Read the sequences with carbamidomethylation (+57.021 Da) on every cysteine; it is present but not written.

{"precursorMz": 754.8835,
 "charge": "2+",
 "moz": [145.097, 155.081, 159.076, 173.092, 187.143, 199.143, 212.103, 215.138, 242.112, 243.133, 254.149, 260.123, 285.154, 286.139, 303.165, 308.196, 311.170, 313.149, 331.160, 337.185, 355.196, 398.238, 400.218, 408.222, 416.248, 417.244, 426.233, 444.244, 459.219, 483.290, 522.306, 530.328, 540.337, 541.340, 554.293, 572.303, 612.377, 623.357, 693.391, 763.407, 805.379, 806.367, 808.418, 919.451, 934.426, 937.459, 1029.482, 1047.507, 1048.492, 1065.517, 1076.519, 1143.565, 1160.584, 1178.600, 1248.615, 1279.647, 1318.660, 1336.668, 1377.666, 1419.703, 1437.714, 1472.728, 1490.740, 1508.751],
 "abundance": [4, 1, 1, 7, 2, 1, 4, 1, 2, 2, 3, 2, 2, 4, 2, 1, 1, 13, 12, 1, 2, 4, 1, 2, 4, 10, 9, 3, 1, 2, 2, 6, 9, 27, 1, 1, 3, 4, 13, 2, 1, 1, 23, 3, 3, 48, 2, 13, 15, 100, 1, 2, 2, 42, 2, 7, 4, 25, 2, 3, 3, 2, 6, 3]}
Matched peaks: 145.097 a(2); 155.081 b(2)-H2O; 159.076 int(TG); 173.092 b(2); 187.143 int(TI-CO); 212.103 b(3)-H2O; 215.138 int(TI); 242.112 int(TGT-H2O); 243.133 y(2)-H2O; 260.123 int(TGT); 303.165 a(4); 313.149 b(4)-H2O; 331.160 b(4); 400.218 y(3)-NH3; 416.248 a(5); 417.244 y(3); 426.233 b(5)-H2O; 444.244 b(5); 530.328 y(4); 554.293 b(6)-H2O; 572.303 b(6); 693.391 y(5); 808.418 y(6); 919.451 y(7)-H2O; 937.459 y(7); 1047.507 y(8)-H2O; 1048.492 y(8)-NH3; 1065.517 y(8); 1160.584 y(9)-H2O; 1178.600 y(9); 1248.615 b(11); 1279.647 y(10); 1318.660 y(11)-H2O; 1336.668 y(11); 1377.666 b(12); 1419.703 y(12)-H2O; 1437.714 y(12); 1508.751 prec
Top candidate: ATGTIQEDYLREL
Probability correct: 0.99
Could also be: none
Formula: C65H105N17O24; Calculated monoisotopic mass: 1507.7518 Da; Precursor mass error: +0.4 ppm; Cleavages seen: 12 of 12; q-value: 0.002; Residues whose order the peaks leave open: none

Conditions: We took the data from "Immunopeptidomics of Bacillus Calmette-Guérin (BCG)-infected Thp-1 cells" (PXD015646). Experimental condition: organism: Homo sapiens infected with Mycobacterium bovis BCG; strain: THP-1; material: macrophage-like cells (PMA-differentiated); treatment: infection with BCG-GFP; extract: HLA class I-bound peptides (W6/32 immunoprecipitation); fraction: pooled odd HPLC fractions. Which protease was used? None; the peptides were measured undigested. MS/MS acquired on Orbitrap Fusion Lumos.